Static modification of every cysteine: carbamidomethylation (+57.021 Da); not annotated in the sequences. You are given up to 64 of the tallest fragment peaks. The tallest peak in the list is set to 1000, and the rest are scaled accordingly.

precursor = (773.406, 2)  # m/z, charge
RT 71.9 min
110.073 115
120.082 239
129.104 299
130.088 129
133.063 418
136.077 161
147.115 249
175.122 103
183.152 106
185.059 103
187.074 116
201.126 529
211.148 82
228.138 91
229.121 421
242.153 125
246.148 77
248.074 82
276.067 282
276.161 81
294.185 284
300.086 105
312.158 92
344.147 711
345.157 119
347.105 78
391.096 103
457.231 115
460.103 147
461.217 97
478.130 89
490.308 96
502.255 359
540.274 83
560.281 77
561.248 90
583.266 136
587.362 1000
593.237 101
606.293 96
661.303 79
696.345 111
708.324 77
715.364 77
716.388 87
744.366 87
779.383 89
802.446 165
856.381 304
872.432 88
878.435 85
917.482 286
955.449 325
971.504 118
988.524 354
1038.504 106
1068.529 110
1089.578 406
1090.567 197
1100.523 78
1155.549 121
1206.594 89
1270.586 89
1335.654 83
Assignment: DLDLTADSQPPVFK, probability 0.99
Formula: C69H108N16O24
Theoretical neutral mass: 1544.7722 Da
Backbone bonds with an ion: 10 of 13
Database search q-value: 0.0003
Source protein: Transcription intermediary factor 1-beta (TRIM28, Q13263)
Location: 494-507
Termini: one end was not made by the enzyme
Ion assignments: 120.08: imm(F), 129.10: y1-H2O, 130.09: y1-NH3, 147.12: y1, 187.07: int AD, 201.13: a2, 229.12: b2, 294.19: y2, 344.15: b3, 457.23: b4, 490.31: y4, 540.27: b5-H2O, 587.36: y5, 802.45: y7, 917.48: y8, 971.50: y9-NH3, 988.52: y9, 1089.58: y10

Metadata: Sample organism: Homo sapiens. Sample details: strain: HK-2; material: cells; treatment: sodium oxalate. Proteins were proteolysed with trypsin. Which instrument and fragmentation? Q Exactive and HCD.